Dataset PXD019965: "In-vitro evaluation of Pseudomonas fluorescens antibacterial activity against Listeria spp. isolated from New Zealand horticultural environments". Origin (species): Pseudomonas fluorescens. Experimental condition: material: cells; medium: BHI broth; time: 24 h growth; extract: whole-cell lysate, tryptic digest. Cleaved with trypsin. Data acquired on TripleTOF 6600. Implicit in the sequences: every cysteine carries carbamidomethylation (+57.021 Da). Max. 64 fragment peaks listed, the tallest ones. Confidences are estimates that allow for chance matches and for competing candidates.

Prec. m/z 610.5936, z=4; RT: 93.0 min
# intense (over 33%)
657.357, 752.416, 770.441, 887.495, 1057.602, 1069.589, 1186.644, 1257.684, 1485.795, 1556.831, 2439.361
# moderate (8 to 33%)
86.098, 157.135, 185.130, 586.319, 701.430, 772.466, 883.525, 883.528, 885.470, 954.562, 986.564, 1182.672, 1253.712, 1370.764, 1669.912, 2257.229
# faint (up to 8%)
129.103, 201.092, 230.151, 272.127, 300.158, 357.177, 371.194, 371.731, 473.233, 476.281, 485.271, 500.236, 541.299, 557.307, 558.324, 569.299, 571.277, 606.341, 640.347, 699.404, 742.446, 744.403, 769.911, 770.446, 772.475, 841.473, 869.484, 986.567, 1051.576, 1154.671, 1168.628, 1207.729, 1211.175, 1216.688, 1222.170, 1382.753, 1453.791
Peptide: AITKDQLIADLAEAVDAPKTTVR
Assignment confidence: 0.70
Not ruled out: ALTKDQLIADLAEAVDAPKTTVR, probability 0.25
Ions assigned for the first candidate:
  476.281 y4
  701.430 y6 +PK
  772.466 y7 +A
  887.495 y8 +D
  986.564 y9 +V
  1057.602 y10 +A
  1186.644 y11 +E
  1257.684 y12 +A
  1370.764 y13 +L
  1485.795 y14 +D
  1556.831 y15 +A
  1669.912 y16 +I
  557.307 y16(3+)
  752.416 y21(3+)
  185.130 b2 +AI
  657.357 b6
  770.441 b7 +L
  883.525 b8 +I
  954.562 b9 +A
  1069.589 b10 +D
  1182.672 b11 +L
  1253.712 b12 +A
  1382.753 b13 +E
  1453.791 b14 +A
  869.484 y8-18
  485.271 y9-17(2+)
  1168.628 y11-18
  769.911 y15-18(2+)
  1051.576 b10-18
  157.135 a2
  742.446 a7
  1154.671 a11
  606.341 p-17(4+)
  2439.361 p
  230.151 TK internal
  272.127 AEA internal
  300.158 IAD internal
  357.177 DQL internal
  371.194 ADLA internal
  473.233 TKDQ internal
  86.098 L/I immonium